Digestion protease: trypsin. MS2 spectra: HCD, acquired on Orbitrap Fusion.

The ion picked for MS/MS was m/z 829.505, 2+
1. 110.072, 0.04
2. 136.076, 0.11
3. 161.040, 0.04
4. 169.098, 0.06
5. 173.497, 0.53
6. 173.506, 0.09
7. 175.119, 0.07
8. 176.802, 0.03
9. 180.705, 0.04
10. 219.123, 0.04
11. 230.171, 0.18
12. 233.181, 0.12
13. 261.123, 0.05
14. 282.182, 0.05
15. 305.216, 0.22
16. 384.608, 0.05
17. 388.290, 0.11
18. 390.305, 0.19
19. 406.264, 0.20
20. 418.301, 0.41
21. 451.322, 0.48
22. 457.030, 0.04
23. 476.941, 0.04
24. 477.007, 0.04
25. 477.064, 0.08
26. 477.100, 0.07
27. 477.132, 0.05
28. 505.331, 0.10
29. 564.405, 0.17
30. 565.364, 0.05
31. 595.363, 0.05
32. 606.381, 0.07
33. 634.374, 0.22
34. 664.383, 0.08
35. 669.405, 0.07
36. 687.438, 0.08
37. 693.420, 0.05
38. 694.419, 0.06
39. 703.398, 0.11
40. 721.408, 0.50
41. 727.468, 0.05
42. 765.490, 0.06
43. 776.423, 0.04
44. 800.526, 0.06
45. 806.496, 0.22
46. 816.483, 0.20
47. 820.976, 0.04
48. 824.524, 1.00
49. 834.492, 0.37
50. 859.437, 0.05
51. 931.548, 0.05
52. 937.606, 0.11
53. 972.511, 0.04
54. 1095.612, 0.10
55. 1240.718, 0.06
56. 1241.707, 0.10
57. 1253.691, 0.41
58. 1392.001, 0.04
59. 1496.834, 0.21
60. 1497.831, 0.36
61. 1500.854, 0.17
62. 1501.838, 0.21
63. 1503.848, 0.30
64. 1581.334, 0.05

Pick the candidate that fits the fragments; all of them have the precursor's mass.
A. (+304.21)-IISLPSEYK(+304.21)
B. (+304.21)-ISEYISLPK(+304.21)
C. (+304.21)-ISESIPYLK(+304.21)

Option C. Matching the b and y ions to the spectrum gives 3 for A, 5 for B and 12 for C.

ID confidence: 99%
Peak assignments:
824.52 y4+
721.41 b4+
451.32 y1+
418.30 b1+
834.49 b5+
305.22 cleaved tag
806.50 a5+
634.37 b3+
816.48 b5-H2O+
390.31 a1+
564.41 y2+
703.40 b4-H2O+
937.61 y5+
136.08 imm. Y
505.33 b2+
606.38 a3+
1240.72 y8+
727.47 y3+
931.55 b6+
261.12 internal PY